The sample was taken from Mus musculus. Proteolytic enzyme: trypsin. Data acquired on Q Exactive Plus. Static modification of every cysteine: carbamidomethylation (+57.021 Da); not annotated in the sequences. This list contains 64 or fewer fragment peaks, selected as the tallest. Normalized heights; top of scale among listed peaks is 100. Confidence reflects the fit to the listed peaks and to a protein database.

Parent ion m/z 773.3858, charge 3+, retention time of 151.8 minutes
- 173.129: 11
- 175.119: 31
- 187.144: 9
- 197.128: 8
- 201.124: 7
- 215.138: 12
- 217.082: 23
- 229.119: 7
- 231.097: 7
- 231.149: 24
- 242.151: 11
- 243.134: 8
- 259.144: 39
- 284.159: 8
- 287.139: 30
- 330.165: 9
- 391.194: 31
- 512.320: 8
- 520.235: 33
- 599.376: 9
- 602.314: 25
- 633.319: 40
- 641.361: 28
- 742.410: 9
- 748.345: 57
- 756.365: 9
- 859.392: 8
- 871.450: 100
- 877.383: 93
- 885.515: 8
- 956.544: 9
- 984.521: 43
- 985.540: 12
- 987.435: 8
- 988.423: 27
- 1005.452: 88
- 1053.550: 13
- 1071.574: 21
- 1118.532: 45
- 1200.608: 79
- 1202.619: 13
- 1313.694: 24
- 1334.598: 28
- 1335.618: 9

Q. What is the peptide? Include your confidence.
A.
- IRELETQ(deam)ISELQEDLESER (confidence 99%)

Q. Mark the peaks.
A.
173.129  internal IS-28
175.119  y1
201.124  internal IS
215.138  internal EL-28
217.082  internal SE
229.119  internal DL
231.097  internal ET
242.151  internal LQ
243.134  internal EL
287.139  y2-17
330.165  internal Q(deam)IS
391.194  y3
512.320  b4
520.235  y4
633.319  y5
641.361  b5
742.410  b6
748.345  y6
871.450  b7
877.383  y7
987.435  y8-18
988.423  y8-17
1005.452  y8
1053.550  b9-18
1071.574  b9
1118.532  y9
1200.608  b10
1313.694  b11
1334.598  y11

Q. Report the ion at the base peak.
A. The ion at m/z 871.450 is b7, corresponding to the first 7 residues (IRELETQ), charge 1+.

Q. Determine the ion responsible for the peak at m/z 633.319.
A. For m/z 633.319, the assignment is y5: the last 5 residues (LESER), charge 1+.